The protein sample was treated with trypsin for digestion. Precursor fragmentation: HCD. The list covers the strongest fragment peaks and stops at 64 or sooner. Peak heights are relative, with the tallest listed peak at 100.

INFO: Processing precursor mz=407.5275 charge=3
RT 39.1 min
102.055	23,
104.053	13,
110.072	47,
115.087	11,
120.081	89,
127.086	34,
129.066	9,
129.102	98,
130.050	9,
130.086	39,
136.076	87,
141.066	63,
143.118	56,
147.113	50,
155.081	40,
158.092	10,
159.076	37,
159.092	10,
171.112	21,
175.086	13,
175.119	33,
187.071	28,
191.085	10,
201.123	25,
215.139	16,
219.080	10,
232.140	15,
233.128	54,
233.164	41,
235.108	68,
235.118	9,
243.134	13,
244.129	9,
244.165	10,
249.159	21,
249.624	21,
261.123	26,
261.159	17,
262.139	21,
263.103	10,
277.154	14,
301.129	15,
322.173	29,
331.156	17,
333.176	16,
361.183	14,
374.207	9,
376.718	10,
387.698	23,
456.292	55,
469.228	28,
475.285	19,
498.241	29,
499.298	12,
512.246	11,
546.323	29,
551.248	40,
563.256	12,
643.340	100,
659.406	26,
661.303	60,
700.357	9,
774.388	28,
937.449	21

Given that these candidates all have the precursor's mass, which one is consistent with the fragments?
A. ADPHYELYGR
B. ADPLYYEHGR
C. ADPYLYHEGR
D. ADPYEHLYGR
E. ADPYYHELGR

C; ADPYLYHEGR. The b and y ion matches total 5 for A, 9 for B, 12 for C, 7 for D and 7 for E.

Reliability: 99%
Assigned peaks:
imm. Y	136.076
y5	661.303
imm. H	110.072
a2	159.076
y1	175.119
y4	498.241
y7++	469.228
b2	187.071
y6	774.388
imm. E	102.055
y6++	387.698
y7	937.449
y4++	249.624
y5++	331.156
y2	232.140
y3	361.183
y1-NH3	158.092
PYL internal	374.207